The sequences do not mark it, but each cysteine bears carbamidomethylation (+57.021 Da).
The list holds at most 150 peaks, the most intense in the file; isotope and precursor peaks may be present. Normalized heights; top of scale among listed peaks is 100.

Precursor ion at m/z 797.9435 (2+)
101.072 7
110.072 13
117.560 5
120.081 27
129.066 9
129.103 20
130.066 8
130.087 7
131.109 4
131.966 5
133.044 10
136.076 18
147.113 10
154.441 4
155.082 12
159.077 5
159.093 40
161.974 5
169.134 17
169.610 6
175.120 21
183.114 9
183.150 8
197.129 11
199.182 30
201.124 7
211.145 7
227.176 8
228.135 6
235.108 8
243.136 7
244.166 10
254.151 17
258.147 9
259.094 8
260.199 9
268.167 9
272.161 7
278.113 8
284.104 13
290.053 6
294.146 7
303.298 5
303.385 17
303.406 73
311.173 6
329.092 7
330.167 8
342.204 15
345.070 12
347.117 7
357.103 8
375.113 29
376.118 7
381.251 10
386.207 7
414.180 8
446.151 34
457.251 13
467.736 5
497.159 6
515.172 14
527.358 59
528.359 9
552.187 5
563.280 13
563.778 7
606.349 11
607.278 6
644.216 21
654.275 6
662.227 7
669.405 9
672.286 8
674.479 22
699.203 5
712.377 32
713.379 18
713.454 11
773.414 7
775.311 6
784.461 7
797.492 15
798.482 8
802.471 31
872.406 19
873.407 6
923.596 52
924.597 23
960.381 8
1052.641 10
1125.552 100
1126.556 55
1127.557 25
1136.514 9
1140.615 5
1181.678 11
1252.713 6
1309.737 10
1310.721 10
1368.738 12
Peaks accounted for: 129.103 is y1-H2O; 130.087 is y1-NH3; 147.113 is y1; 258.147 is a3; 260.199 is y2; 527.358 is y5; 528.359 is y5 13C; 654.275 is b7-H2O; 672.286 is b7; 713.454 is y7; 923.596 is y9; 924.597 is y9 13C; 1052.641 is y10; 1181.678 is y11; 1252.713 is y12; 1309.737 is y13
Proposed peptides:
  DGIGAEEPISVPGLLK (99%)
Modified residues: none; Formula: C71H119N17O24; Calculated monoisotopic mass: 1593.8614 Da; Error: +6.9 ppm; Explained intensity: 18%; Cleavages seen: 9 of 15; Species: Drosophila melanogaster; Neutral mass: 1593.872 Da

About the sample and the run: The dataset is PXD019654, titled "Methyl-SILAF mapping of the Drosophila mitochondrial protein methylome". Taxon: Drosophila melanogaster. The protease used was trypsin. The technique used to fragment the peptides was HCD.